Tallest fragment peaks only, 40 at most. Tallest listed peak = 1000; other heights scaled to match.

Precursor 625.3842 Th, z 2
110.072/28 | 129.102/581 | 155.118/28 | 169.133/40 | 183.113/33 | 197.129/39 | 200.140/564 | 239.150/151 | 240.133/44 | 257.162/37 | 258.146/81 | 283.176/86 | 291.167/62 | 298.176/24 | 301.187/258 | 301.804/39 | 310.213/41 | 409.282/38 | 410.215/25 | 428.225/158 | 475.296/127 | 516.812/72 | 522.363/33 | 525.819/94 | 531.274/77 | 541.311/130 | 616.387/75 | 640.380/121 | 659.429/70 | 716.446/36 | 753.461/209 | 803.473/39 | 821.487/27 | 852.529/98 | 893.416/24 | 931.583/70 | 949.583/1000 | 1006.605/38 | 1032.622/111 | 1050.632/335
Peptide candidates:
* AKTPVLVLHGSK [confident]
Modifications: none; Formula: C57H100N16O15; Precursor error: -1.2 ppm; Matched intensity: 85%; Bonds covered: 8 of 11; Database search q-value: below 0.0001; Protein: Phospholipase/carboxylesterase/thioesterase domain-containing protein (SMACR_08347, A0A8S8ZPJ5); Organism: Sordaria macrospora; Measured neutral mass: 1248.754 Da; Order taken from the database: A1-K2, G10-K12
What each peak is: {"291.167": "y(3)", "428.225": "y(4)", "541.311": "y(5)", "640.380": "y(6)", "753.461": "y(7)", "852.529": "y(8)", "949.583": "y(9)", "475.296": "y(9)^2+", "1050.632": "y(10)", "525.819": "y(10)^2+", "200.140": "b(2)", "301.187": "b(3)", "129.102": "y(1)-18", "410.215": "y(4)-18", "1032.622": "y(10)-18", "516.812": "y(10)-18^2+", "183.113": "b(2)-17", "283.176": "b(3)-18", "169.133": "int PV-28", "197.129": "int PV", "298.176": "int TPV", "310.213": "int PVL", "409.282": "int PVLV", "522.363": "int PVLVL", "659.429": "int PVLVLH", "110.072": "imm(H)"}

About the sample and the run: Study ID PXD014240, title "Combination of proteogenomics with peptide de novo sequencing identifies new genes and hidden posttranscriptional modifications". Sample organism: Sordaria macrospora. Conditions of this sample: strain: R19027 (wild type); genotype: wild type; genome: PRJNA391581; material: mycelium; time: 7 days; medium: BMM liquid medium; method: trypsin digestion, pH 8. Proteins were cut into peptides with trypsin.